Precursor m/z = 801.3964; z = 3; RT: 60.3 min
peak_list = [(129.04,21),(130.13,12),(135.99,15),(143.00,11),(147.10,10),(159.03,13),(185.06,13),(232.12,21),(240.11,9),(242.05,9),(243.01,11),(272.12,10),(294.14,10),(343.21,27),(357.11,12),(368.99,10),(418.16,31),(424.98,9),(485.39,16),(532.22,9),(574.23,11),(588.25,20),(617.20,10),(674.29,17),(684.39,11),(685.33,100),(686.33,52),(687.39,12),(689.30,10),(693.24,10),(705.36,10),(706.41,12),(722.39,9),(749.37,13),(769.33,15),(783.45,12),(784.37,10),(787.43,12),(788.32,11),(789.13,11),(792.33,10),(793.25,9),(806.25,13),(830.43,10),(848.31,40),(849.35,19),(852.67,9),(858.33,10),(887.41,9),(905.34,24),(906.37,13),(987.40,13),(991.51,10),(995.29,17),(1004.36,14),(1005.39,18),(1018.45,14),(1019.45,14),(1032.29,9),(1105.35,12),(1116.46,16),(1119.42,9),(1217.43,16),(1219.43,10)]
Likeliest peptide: KDLYANTVLSGGSTM[Oxidation]YPGIAD[Carbamidomethyl]R
Certainty: about even
Measured neutral mass: 2401.167 Da
Labelled peaks: 135.99 [imm(Y)]; 343.21 [y6^2]; 357.11 [b3]; 418.16 [y3]; 574.23 [b5-NH3]; 588.25 [y5]; 685.33 [y6]; 686.33 [y6 isotope]; 693.24 [y13^2]; 705.36 [b6]; 749.37 [y14^2]; 806.25 [b7]; 848.31 [y7]; 905.34 [b8]; 995.29 [y8]; 1018.45 [b9]; 1019.45 [b20-H2O^2]; 1105.35 [b10 or b21-H2O^2]; 1219.43 [b12]

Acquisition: This sample is of Exaiptasia diaphana origin. Digested with trypsin. Fragmentation was carried out by HCD, with Orbitrap Fusion Lumos as the instrument. Expect fragment mass errors of up to 0.5 m/z.